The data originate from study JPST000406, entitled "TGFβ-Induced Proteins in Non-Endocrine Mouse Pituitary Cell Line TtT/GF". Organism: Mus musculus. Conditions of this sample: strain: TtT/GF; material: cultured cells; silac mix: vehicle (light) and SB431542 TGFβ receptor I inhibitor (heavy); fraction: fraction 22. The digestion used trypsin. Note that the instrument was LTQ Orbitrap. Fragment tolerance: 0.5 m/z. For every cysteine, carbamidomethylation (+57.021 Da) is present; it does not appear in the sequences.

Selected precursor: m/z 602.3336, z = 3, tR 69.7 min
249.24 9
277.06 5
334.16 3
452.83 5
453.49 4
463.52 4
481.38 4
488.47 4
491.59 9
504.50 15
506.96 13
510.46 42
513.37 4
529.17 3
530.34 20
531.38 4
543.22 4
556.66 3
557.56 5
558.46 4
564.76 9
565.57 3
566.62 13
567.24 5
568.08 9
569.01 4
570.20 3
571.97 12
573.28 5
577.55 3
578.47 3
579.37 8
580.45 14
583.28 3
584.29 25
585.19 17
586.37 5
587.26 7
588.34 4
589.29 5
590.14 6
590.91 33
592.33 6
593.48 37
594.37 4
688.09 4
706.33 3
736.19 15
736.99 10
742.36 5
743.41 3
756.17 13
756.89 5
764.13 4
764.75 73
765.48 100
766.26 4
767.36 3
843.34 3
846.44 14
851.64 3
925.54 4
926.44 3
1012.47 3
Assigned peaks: y8 (925.54), y8²⁺ (463.52), y9 +S (1012.47), y9²⁺ (506.96), y10²⁺ +F (580.45), y12²⁺ +TN (688.09), y13²⁺ +P (736.19), y13³⁺ (491.59), y14²⁺ +G (764.75), y14³⁺ (510.46), y15²⁺ +Y (846.44), y15³⁺ (564.76), b2 +LY (277.06), b3 +G (334.16), y5-H2O (584.29), y14-H2O²⁺ (756.17), b11-H2O²⁺ (593.48), a2 (249.24), y8 iso1 (926.44)
Sequence: LYGPTNFSPIINHVAR[Label:13C(6)]
Certainty: 99%
Formula: C77[13C]6H127N23O22; Calculated monoisotopic mass: 1803.9727 Da; Mass error: +3.5 ppm; Intensity explained: 44%; Protein: Copine-3 (Cpne3, Q8BT60); Protein positions: 391-406; Observed mass: 1803.979 Da; Residues whose order the peaks leave open: T5-N6, P9-R16